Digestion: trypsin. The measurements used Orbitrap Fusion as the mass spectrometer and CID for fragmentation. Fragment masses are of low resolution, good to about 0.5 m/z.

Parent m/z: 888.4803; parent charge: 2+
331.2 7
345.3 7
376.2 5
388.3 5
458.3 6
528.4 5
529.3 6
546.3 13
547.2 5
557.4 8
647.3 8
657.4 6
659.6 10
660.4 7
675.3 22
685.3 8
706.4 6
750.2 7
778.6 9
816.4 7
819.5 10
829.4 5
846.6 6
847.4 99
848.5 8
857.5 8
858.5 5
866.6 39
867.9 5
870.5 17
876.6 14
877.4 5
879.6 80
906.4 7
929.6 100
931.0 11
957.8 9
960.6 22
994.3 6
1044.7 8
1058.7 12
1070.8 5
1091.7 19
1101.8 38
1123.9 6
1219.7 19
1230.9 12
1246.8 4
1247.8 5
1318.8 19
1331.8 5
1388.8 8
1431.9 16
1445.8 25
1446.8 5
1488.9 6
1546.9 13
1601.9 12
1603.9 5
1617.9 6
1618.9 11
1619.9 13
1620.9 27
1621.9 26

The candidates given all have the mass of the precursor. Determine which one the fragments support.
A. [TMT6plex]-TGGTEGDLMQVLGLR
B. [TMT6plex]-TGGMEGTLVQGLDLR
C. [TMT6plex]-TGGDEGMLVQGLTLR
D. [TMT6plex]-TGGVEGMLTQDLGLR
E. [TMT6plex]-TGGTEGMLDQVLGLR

[TMT6plex]-TGGTEGDLMQVLGLR, choice A. b and y ions matched: 24 for A, 7 for B, 8 for C, 11 for D and 20 for E.

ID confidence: confident, 99%
Marked peaks:
y3	345.3
y4	458.3
y5	557.4
y7	816.4
y8	929.6
y9	1044.7
y10	1101.8
y11	1230.9
y12	1331.8
y13	1388.8
y14	1445.8
b1	331.2
b2	388.3
b4	546.3
b5	675.3
b7	847.4
b8	960.6
b9	1091.7
b10	1219.7
b11	1318.8
b12	1431.9
b13	1488.9
b14	1601.9
b4-H2O	528.4
b5-H2O	657.4
b7-H2O	829.4
a5	647.3
a7	819.5
p-H2O²⁺	879.6
b4 iso1	547.2
b7 iso1	848.5
y14 iso1	1446.8